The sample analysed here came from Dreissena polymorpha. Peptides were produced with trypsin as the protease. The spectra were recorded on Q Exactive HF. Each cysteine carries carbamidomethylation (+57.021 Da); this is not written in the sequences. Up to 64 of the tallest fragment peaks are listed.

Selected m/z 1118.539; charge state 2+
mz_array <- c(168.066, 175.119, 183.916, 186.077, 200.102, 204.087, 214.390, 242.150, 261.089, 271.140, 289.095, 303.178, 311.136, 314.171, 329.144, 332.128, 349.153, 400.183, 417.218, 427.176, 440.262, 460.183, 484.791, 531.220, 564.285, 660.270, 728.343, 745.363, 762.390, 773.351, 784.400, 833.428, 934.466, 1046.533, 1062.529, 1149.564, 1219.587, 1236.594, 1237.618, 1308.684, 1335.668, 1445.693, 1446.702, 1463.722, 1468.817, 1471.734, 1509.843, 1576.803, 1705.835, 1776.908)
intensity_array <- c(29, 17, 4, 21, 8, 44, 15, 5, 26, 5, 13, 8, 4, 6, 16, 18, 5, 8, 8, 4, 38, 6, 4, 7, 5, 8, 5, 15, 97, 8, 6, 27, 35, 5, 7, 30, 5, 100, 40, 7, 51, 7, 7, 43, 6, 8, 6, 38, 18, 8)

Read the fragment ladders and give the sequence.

The precursor at m/z 1118.539, charge 2+, has a neutral mass of 2235.063 Da.

Stepping through the y ions from the C-terminus, beginning from water plus a proton (19.018):
y1 175.119: +156.101 = R
y2 303.178: +128.059 = Q
y3 417.218: +114.040 = N
y4 564.285: +147.067 = F
y6 762.390: +198.105 = a gap (could be P + T, in either order)
y7 833.428: +71.038 = A
y8 934.466: +101.038 = T
y9 1062.529: +128.063 = Q
y10 1149.564: +87.035 = S
y11 1236.594: +87.030 = S
y12 1335.668: +99.074 = V
y13 1463.722: +128.054 = Q
y14 1576.803: +113.081 = L/I
y15 1705.835: +129.032 = E
The last y ion falls 530.24 short of MH+, which corresponds to residues not identified by this step

In the b series, reading runs from the N-terminus and begins at a proton (1.007):
b2 261.089: +260.082 = a gap (could be E + M, in either order)
b3 332.128: +71.039 = A
b4 460.183: +128.055 = Q
b5 531.220: +71.037 = A
b6 660.270: +129.050 = E
b7 773.351: +113.081 = L/I

These steps get as far as (260.082 Da)AQAELQVSSQTA(198.105 Da)FNQR, leaving the gaps open. I and L are not distinguished.

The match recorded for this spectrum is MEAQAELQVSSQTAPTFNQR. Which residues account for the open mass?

260.082 = ME (calculated 260.083)
198.105 = PT (calculated 198.100)
Peptide mass: 2235.059 Da (calculated).

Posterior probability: 99%
Fragment matches: 175.12 y_1, 200.10 int AQ, 242.15 int LQ, 261.09 b_2, 271.14 int AQA, 303.18 y_2, 311.14 int EAQ-H2O, 314.17 int AEL, 329.14 int EAQ, 332.13 b_3, 400.18 int EAQA, 417.22 y_3, 460.18 b_4, 531.22 b_5, 564.29 y_4, 660.27 b_6, 745.36 y_6-NH3, 762.39 y_6, 773.35 b_7, 833.43 y_7, 934.47 y_8, 1062.53 y_9, 1149.56 y_10, 1219.59 y_11-NH3, 1236.59 y_11, 1335.67 y_12, 1445.69 y_13-H2O, 1446.70 y_13-NH3, 1463.72 y_13, 1576.80 y_14, 1705.84 y_15, 1776.91 y_16